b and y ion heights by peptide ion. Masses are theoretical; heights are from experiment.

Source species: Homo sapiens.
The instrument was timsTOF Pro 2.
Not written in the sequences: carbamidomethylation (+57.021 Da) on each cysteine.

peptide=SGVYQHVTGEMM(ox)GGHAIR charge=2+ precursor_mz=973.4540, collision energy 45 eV
407.193 64 b4
610.342 71 y6
672.310 76 b6
757.377 100 y7
872.426 85 b8
1017.460 76 y9
1058.490 71 b10
1074.482 88 y10
1175.530 79 y11
1274.598 45 y12

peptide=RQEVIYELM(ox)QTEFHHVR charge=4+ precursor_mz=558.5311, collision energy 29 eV
285.167 28 b2
411.246 66 y3
414.210 57 b3
513.278 96 b4
600.783 100 y9^2
626.362 39 b5
657.325 78 y10^2
695.374 15 y5
721.846 52 y11^2
789.425 25 b6
803.378 69 y12^2
824.416 33 y6
918.468 88 b7
925.464 28 y7

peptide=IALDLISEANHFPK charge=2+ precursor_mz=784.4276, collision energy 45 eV
413.239 39 b4
526.324 76 b5
528.293 35 y4
639.408 13 b6
642.336 49 y5
713.373 28 y6
842.416 44 y7
855.482 35 b8
929.448 100 y8
1042.532 48 y9
1155.616 37 y10
1177.621 14 b11
1270.643 38 y11
1383.727 37 y12
1454.764 7 y13

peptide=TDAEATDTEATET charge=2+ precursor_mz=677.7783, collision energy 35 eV
217.082 68 b2
288.119 100 b3
350.156 56 y3
417.162 65 b4
421.193 59 y4
488.199 50 b5
550.235 38 y5
589.246 58 b6
651.283 52 y6
704.273 99 b7
766.310 51 y7
805.321 42 b8
867.358 58 y8
934.364 18 b9
938.395 42 y9
1005.401 78 b10
1106.448 68 b11

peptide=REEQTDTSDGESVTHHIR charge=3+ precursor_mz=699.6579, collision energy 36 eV
425.238 56 y7^2
425.262 20 y3
562.321 100 y4
644.300 55 b5
663.369 47 y5
759.327 59 b6
849.469 52 y7
947.406 22 b8

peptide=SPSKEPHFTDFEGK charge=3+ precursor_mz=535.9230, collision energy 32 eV
204.134 35 y2
272.124 65 b3
333.177 48 y3
382.190 84 b7^2
400.219 50 b4
480.245 65 y4
490.727 100 y8^2
529.262 39 b5
539.254 80 y9^2
563.762 52 b10^2
595.272 39 y5
603.775 64 y10^2
667.822 43 y11^2
696.320 80 y6
701.817 74 b12^2
711.338 70 y12^2
730.328 48 b13^2
759.865 66 y13^2
763.373 39 b7
843.388 26 y7
910.442 37 b8
980.447 30 y8
1077.500 41 y9
1206.543 36 y10